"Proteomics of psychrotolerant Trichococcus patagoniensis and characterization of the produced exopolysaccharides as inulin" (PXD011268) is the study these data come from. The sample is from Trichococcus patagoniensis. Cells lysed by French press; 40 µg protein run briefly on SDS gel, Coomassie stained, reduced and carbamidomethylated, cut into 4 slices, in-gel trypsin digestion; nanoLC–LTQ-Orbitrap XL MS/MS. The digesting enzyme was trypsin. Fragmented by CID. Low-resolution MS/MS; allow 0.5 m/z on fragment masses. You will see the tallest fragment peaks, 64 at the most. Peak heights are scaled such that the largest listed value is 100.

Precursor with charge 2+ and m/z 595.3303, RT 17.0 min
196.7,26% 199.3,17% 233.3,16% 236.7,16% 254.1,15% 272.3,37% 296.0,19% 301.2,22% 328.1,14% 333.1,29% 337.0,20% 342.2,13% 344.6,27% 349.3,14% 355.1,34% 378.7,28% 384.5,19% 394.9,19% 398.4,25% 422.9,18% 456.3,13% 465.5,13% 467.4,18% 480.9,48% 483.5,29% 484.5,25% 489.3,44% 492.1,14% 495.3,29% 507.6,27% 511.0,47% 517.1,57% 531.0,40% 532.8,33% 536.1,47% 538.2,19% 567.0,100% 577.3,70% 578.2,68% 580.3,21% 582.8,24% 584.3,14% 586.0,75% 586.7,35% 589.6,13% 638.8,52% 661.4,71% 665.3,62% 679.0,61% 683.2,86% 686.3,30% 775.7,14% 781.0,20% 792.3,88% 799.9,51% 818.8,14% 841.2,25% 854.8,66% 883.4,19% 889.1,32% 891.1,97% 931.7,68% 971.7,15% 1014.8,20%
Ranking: {"AGAVVITAGTSSR": "99%"}
Elemental formula: C49H88N16O18 | Calculated mass: 1188.6463 Da | Share of listed intensity explained: 23% | Cleavages seen: 6 of 12 | Protein: tRNA uridine 5-carboxymethylaminomethyl modification enzyme MnmG (mnmG, A0A2T5IIG2) | Protein positions: 150-162 | Taxon: Trichococcus patagoniensis | Precursor neutral mass: 1188.646 Da
Fragment matches: 679.0 y7+ | 792.3 y8+ +I | 891.1 y9+ +V | 531.0 y11++ +AV | 511.0 b6+ | 683.2 b8+ +TA | 841.2 b10+ +GT | 586.0 p-H2O++